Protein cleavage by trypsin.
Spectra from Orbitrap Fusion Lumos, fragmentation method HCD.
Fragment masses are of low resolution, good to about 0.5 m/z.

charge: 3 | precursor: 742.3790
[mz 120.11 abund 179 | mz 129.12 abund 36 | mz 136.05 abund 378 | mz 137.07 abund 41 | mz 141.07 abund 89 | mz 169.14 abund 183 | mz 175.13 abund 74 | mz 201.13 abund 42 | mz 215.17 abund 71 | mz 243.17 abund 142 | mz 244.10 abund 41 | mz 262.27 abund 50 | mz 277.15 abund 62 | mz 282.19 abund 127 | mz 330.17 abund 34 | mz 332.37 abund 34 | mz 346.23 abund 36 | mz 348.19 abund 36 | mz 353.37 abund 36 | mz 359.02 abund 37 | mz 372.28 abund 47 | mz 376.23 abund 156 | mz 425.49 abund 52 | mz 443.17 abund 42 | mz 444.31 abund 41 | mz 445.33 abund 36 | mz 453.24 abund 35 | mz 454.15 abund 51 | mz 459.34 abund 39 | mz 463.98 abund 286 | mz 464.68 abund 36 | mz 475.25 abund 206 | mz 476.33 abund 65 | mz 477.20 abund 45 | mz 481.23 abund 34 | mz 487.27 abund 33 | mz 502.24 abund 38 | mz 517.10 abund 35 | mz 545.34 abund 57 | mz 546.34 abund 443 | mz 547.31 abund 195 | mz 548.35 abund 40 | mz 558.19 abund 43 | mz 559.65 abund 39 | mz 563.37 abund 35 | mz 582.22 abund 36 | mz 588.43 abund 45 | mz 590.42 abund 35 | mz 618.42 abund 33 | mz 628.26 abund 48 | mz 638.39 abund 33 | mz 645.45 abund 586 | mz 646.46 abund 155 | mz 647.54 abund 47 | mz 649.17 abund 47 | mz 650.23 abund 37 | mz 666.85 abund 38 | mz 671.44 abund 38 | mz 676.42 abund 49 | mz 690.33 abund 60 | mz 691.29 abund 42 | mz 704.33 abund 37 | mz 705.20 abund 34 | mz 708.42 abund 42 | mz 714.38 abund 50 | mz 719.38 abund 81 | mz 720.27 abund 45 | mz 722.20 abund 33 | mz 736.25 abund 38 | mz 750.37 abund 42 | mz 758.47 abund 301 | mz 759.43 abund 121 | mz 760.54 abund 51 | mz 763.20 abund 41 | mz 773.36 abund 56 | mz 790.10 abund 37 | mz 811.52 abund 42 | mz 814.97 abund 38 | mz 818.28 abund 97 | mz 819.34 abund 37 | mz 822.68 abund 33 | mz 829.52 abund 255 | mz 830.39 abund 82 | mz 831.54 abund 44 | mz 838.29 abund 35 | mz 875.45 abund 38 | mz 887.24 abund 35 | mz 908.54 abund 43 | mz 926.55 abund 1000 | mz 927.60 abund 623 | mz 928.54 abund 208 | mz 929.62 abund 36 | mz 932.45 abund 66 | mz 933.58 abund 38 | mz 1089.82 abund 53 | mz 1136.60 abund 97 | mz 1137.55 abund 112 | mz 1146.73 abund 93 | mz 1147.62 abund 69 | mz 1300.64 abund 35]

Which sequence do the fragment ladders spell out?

Precursor m/z 742.3790, charge 3+, neutral mass 2224.115 Da.

Here is the y series, read from the C-terminus and starting from water plus a proton (19.018):
y1 175.13: +156.11 = R
y2 262.27: +87.14 = S
y3 376.23: +113.96 = N
y4 475.25: +99.02 = V
y5 546.34: +71.09 = A
y6 645.45: +99.11 = V
y7 758.47: +113.02 = L/I
y8 829.52: +71.05 = A
y9 926.55: +97.03 = P
y11 1146.73: +220.18 = a gap, perhaps G + Y
MH+ - last y ion: 1078.39 = a gap, not read here

b series read N-terminus first; origin at a proton (1.007):
b2 243.17: +242.16 = a gap, perhaps E + L/I, or K/Q + N
b3 372.28: +129.11 = E
b4 443.17: +70.89 = A
b5 590.42: +147.25 = F
b6 719.38: +128.96 = E
b 875.45: +156.07 = a gap, perhaps R, or G + V
b 932.45: +57.00 = G
b 1136.60: +204.15 = a gap, perhaps F + G, or G + M(+15.99)

b 932.45 plus y 1146.73 differs from the neutral mass plus two protons by 146.95 = F
b 1136.60 plus y 1146.73 differs from the neutral mass plus two protons by 57.20 = G
b 1136.60 plus y 926.55 differs from the neutral mass plus two protons by 162.98 = Y

That gives (242.16 Da)EAFE(156.07 Da)GFGYPALVAVNSR; these steps do not settle the rest. I and L are not distinguished.

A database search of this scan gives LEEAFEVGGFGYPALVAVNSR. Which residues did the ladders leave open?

242.16: LE, 242.127 by calculation
156.07: VG, 156.090 by calculation
Peptide mass: 2224.116 Da (calculated).

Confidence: secure
Labelled peaks: {"y9": 926.55, "y6": 645.45, "y5": 546.34, "imm(Y)": 136.05, "y7": 758.47, "y9²⁺": 463.98, "y8": 829.52, "y4": 475.25, "y5 iso1": 547.31, "imm(F)": 120.11, "y3": 376.23, "y6 iso1": 646.46, "b2": 243.17, "y7 iso1": 759.43, "b7 or y16²⁺": 818.28, "b11": 1136.60, "y11": 1146.73, "y8 iso1": 830.39, "b6": 719.38, "y1": 175.13, "a2": 215.17, "y11 iso1": 1147.62, "b9": 932.45, "y4 iso1": 476.33, "y10²⁺": 545.34, "y2": 262.27, "b3": 372.28, "b6 iso1": 720.27, "y9-H2O": 908.54, "y8-H2O": 811.52, "b4": 443.17, "b8": 875.45, "b9 iso1": 933.58, "b5": 590.42}